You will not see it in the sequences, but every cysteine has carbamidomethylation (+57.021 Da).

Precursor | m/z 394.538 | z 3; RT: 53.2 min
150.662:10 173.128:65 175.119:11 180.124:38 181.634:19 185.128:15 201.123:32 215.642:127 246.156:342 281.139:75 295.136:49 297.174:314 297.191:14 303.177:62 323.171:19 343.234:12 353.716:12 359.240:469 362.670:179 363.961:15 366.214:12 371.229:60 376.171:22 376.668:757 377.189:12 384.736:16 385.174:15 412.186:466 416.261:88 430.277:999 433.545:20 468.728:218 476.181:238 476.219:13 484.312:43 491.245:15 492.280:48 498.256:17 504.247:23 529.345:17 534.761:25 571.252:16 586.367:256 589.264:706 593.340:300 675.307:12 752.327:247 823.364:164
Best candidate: LSDCLYALAR, 99%
Formula: C51H84N14O16S | Calculated monoisotopic mass: 1180.5910 Da | Share of listed intensity explained: 62% | Cleavages seen: 8 of 9 | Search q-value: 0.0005
What each peak is:
175.12	y1 +R
246.16	y2 +A
359.24	y3 +L
180.12	y3^2+
430.28	y4 +A
215.64	y4^2+
593.34	y5 +Y
297.17	y5^2+
353.72	y6^2+ +L
491.25	y8^2+ +DC
534.76	y9^2+ +S
201.12	b2 +LS
476.18	b4 +DC
589.26	b5 +L
752.33	b6 +Y
823.36	b7 +A
571.25	b5-H2O
173.13	a2
185.13	internal AL

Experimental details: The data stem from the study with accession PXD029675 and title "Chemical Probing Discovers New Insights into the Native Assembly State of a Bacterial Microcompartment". Species: Salmonella enterica subsp. enterica serovar Typhimurium str. LT2. Protein cleavage by trypsin. The mass spectrometer used was Orbitrap Fusion Lumos, with CID as the fragmentation method.